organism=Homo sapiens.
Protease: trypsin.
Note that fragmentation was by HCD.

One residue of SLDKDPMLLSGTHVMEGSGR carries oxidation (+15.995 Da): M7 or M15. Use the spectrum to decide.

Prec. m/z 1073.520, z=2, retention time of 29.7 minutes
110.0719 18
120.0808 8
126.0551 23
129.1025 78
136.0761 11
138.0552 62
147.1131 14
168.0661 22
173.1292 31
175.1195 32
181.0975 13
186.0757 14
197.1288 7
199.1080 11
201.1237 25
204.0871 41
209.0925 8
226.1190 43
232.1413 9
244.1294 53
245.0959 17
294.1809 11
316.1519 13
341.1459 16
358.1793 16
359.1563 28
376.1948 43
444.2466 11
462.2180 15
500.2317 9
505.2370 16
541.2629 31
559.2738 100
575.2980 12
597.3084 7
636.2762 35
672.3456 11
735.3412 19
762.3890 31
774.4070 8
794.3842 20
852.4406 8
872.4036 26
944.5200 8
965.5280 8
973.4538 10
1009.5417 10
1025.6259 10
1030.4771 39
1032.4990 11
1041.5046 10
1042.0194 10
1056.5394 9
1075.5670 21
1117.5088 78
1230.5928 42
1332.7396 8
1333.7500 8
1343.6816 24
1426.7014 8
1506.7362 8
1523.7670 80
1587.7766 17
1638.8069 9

Localized to M7: SLDKDPM[+15.9949]LLSGTHVMEGSGR. y10 at 1030.4771, y11 at 1117.5088 and y12 at 1230.5928 can be explained by M7 but not by M15.

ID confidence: very high, 99%
Peak annotations:
y1	175.1195
y2	232.1413
y4	376.1948
y5	505.2370
y6	636.2762
y7	735.3412
y8	872.4036
y9	973.4538
y10	1030.4771
y11	1117.5088
y12	1230.5928
y13	1343.6816
y13^2	672.3456
y15	1587.7766
y15^2	794.3842
b2	201.1237
b3	316.1519
b4	444.2466
b5	559.2738
y15-CH4SO	1523.7670
y15-CH4SO^2	762.3890
b5-H2O	541.2629
b9-CH4SO	965.5280
a2	173.1292
internal DK	244.1294
internal PM[+15.9949]	245.0959
internal PM[+15.9949]L	358.1793
internal DKD	359.1563
imm(H)	110.0719